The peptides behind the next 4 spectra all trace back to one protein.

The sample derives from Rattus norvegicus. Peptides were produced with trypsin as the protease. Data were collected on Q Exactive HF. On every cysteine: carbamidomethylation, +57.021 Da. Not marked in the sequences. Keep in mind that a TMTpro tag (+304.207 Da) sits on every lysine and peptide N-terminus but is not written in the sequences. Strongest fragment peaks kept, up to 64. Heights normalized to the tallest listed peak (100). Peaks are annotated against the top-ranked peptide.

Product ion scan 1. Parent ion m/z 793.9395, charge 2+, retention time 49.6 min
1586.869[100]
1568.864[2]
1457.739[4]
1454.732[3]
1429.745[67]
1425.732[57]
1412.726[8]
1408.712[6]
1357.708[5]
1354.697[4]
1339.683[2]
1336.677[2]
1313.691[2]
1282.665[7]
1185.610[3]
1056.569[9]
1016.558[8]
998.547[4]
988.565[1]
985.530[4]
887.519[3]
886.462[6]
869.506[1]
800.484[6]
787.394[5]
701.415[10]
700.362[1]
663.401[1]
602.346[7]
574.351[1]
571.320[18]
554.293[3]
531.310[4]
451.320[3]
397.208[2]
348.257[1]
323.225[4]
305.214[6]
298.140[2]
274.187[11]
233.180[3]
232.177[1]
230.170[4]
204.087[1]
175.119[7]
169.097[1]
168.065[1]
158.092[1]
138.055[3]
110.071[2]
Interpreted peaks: y1+ +R = 175.119 | y2+ +V = 274.187 | y5+ +PAE = 571.320 | y6+ +E = 700.362 | y7+ +S = 787.394 | y8+ +V = 886.462 | y9+ +V = 985.530 | y10+ +A = 1056.569 | y11+ +E = 1185.610 | b2+ +PE = 531.310 | b3+ +A = 602.346 | b4+ +V = 701.415 | b5+ +V = 800.484 | b6+ +S = 887.519 | b7+ +E = 1016.558 | b10+ +PAE = 1313.691 | y1-NH3+ = 158.092 | y5-NH3+ = 554.293 | b6-H2O+ = 869.506 | b7-H2O+ = 998.547 | a3+ = 574.351 | a7+ = 988.565 | precursor+ = 1586.869 | int(EPA) = 298.140 | int(PAEV) = 397.208 | cleaved tag = 305.214
Shortlist:
#1 PEAVVSEPAEVR, probability 99%

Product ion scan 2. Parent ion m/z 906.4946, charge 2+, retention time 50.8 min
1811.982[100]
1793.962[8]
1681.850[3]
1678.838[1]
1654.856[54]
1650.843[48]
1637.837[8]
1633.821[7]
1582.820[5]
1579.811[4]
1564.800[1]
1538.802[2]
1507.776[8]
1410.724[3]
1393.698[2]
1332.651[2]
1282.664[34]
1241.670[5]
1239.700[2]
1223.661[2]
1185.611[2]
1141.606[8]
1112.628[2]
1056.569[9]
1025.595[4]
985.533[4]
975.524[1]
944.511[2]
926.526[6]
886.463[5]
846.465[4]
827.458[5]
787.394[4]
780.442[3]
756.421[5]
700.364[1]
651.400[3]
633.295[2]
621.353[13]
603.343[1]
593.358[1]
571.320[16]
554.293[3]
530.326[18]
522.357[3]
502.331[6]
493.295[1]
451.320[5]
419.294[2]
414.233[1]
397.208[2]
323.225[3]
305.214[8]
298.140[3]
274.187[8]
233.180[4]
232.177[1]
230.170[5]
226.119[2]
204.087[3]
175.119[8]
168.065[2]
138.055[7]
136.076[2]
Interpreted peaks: y1+ +R = 175.119 | y2+ +V = 274.187 | y5+ +PAE = 571.320 | y6+ +E = 700.364 | y7+ +S = 787.394 | y8+ +V = 886.463 | y9+ +V = 985.533 | y10+ +A = 1056.569 | y11+ +E = 1185.611 | y12+ +P = 1282.664 | y13+ +Q = 1410.724 | b2+ +PQ = 530.326 | b4+ +PE = 756.421 | b5+ +A = 827.458 | b6+ +V = 926.526 | b7+ +V = 1025.595 | b8+ +S = 1112.628 | b9+ +E = 1241.670 | b12+ +PAE = 1538.802 | y5-NH3+ = 554.293 | y13-NH3+ = 1393.698 | b9-H2O+ = 1223.661 | a2+ = 502.331 | precursor+ = 1811.982 | int(PEA) = 298.140 | int(PEAV) = 397.208 | cleaved tag = 305.214
Shortlist:
#1 PQPEAVVSEPAEVR, probability 99%

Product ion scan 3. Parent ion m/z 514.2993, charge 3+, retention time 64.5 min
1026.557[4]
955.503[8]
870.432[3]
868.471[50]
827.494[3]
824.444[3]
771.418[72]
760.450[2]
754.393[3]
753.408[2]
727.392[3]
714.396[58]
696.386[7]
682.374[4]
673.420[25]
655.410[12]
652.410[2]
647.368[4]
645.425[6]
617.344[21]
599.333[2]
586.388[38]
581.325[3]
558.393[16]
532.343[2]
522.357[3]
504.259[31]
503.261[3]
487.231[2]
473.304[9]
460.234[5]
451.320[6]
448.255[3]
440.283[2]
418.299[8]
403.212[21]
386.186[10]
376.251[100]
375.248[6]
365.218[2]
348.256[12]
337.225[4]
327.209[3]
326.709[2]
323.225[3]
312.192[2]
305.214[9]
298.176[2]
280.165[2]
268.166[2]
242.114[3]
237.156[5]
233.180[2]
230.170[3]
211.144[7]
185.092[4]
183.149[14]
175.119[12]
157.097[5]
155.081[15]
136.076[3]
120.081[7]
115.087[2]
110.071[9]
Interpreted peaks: y1+ +R = 175.119 | y3+ +PM = 403.212 | y4+ +T = 504.259 | y5+ +L = 617.344 | y6+ +P = 714.396 | y7+ +G = 771.418 | y8+ +P = 868.471 | y9+ +S = 955.503 | b1+ +A = 376.251 | b2+ +P = 473.304 | b3+ +I = 586.388 | b4+ +S = 673.420 | b6+ +PG = 827.494 | y3-NH3+ = 386.186 | y4-NH3+ = 487.231 | y5-H2O+ = 599.333 | y6-H2O+ = 696.386 | y7-H2O+ = 753.408 | y7-NH3+ = 754.393 | b4-H2O+ = 655.410 | a1+ = 348.256 | a3+ = 558.393 | a4+ = 645.425 | int(PG) = 155.081 | int(SP-CO) = 157.097 | int(PI-CO) = 183.149 | int(SP) = 185.092 | int(PI) = 211.144 | int(SPG) = 242.114 | int(GPL) = 268.166 | int(PIS-H2O) = 280.165 | int(PIS) = 298.176 | int(PLT) = 312.192 | int(PGPL) = 365.218 | cleaved tag = 305.214
Shortlist:
#1 APISPGPLTPMR, probability 99%

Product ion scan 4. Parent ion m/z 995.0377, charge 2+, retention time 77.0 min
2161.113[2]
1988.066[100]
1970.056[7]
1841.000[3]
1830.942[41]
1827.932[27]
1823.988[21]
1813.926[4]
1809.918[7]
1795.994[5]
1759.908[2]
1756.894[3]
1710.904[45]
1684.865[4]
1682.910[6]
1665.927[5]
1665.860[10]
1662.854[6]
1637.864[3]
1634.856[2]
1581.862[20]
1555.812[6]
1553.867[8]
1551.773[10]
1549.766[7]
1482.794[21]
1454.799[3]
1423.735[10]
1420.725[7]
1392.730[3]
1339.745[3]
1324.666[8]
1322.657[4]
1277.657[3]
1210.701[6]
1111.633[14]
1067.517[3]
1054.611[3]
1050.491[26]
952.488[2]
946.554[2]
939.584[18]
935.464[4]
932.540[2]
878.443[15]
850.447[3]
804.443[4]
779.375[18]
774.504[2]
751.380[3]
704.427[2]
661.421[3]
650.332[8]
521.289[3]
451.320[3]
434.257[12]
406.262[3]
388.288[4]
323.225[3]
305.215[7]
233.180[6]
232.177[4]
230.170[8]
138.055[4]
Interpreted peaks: y5+ = 939.584 | y6+ +D = 1054.611 | y7+ +G = 1111.633 | y8+ +V = 1210.701 | y9+ +E = 1339.745 | y11+ +SE = 1555.812 | b1+ +E = 434.257 | b2+ +S = 521.289 | b3+ +E = 650.332 | b4+ +E = 779.375 | b5+ +V = 878.443 | b6+ +G = 935.464 | b7+ +D = 1050.491 | b8+ +K = 1482.794 | b9+ +V = 1581.862 | b10+ +E = 1710.904 | b11+ +L = 1823.988 | a1+ = 406.262 | a4+ = 751.380 | a5+ = 850.447 | a8+ = 1454.799 | a9+ = 1553.867 | a10+ = 1682.910 | a11+ = 1795.994 | int(KVE) = 661.421 | int(VGDK) = 704.427 | int(KVEL) = 774.504 | cleaved tag = 305.215
Shortlist:
#1 ESEEVGDKVELF, probability 99%

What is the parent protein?
Microtubule-associated protein 2 (Map2, P15146).